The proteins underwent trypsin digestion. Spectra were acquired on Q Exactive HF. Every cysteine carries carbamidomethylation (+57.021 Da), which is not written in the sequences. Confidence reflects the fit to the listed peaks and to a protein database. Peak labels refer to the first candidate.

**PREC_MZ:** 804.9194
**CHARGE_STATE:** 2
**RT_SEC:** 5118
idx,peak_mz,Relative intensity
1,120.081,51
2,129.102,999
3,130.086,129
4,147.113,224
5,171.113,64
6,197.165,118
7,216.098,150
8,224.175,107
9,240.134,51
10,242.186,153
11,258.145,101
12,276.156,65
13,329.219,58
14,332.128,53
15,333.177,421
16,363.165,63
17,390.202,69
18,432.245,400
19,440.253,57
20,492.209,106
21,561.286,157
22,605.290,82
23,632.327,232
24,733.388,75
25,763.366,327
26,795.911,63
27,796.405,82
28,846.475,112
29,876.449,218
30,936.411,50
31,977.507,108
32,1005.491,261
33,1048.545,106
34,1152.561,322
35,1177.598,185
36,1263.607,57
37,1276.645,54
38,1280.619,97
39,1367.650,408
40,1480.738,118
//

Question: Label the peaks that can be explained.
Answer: 147.113 y1 | 276.156 y2 | 333.177 y3 | 432.245 y4 | 561.286 y5 | 632.327 y6 | 763.366 y7 | 876.449 y8 | 1005.491 y9 | 1152.561 y10 | 1280.619 y11 | 1367.650 y12 | 1480.738 y13 | 242.186 b2 | 329.219 b3 | 733.388 b6 | 846.475 b7 | 977.507 b8 | 1048.545 b9 | 1177.598 b10 | 129.102 y1-H2O | 130.086 y1-NH3 | 258.145 y2-H2O | 224.175 b2-H2O | 440.253 b4-NH3 | 795.911 precursor-H2O++ | 796.405 precursor-NH3++ | 216.098 int SQ | 332.128 int MAE | 363.165 int SQF | 390.202 int FEI | 492.209 int SQFE | 120.081 F immonium

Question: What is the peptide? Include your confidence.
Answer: KLSQFEIMAEVGEK, probability 0.99